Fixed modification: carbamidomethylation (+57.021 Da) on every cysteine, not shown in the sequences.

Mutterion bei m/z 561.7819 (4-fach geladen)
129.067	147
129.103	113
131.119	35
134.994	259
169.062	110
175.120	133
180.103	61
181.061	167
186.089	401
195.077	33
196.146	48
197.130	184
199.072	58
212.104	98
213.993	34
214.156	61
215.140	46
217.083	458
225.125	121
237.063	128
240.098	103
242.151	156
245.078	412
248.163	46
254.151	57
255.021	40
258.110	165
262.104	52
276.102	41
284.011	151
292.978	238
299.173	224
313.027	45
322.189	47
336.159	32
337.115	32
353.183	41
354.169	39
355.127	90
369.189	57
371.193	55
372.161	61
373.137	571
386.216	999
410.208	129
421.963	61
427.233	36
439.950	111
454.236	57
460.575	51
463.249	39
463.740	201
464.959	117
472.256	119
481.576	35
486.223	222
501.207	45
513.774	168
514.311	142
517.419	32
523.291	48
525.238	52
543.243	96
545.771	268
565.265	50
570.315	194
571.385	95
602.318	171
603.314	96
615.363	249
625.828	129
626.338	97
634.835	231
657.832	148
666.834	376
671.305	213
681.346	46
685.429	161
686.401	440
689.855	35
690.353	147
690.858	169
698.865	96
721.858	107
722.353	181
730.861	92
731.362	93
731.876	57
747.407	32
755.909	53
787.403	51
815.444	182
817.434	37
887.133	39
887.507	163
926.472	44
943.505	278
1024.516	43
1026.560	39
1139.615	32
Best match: DEQIGQLQELM[Oxidation]QEATKPNR - 99%
Modified residues: oxidation on M11; Formula: C92H154N28O35S; Mass error: +5.9 ppm; From protein: Succinate dehydrogenase assembly factor 3, mitochondrial (SDHAF3, Q9NRP4); Taxon: Homo sapiens; Observed mass: 2243.098 Da; Residues whose order the peaks leave open: D1-E2, P17-N18
Fragment assignments:
175.120 → y1
186.089 → int(GQ)
212.104 → int(PN)
214.156 → int(QI-CO)
217.083 → a2
240.098 → int(EQ-H2O)
242.151 → int(QI)
245.078 → b2
258.110 → int(EQ)
276.102 → int(M[Oxidation]Q)
299.173 → y5-H2O^2
353.183 → int(EQI-H2O)
355.127 → b3-H2O
369.189 → y3-NH3
371.193 → int(EQI)
373.137 → b3
386.216 → y3
427.233 → int(QIGQ)
463.249 → y8-H2O^2
463.740 → y8-NH3^2
472.256 → y8^2
486.223 → b4
513.774 → y9-CH4SO^2
514.311 → y4
525.238 → b5-H2O
543.243 → b5
545.771 → y9^2
570.315 → y10-CH4SO^2
602.318 → y10^2
615.363 → y5
634.835 → y11-CH4SO^2
657.832 → y11-H2O^2
666.834 → y11^2
671.305 → b6
686.401 → y6
698.865 → y12-CH4SO^2
721.858 → y12-H2O^2
722.353 → y12-NH3^2
730.861 → y12^2
731.362 → y12^2+i
787.403 → y13^2
815.444 → y7
926.472 → y8-NH3
943.505 → y8

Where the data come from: The biological source of the sample is Homo sapiens. The digest was prepared with trypsin. Tandem mass spectra were obtained by HCD.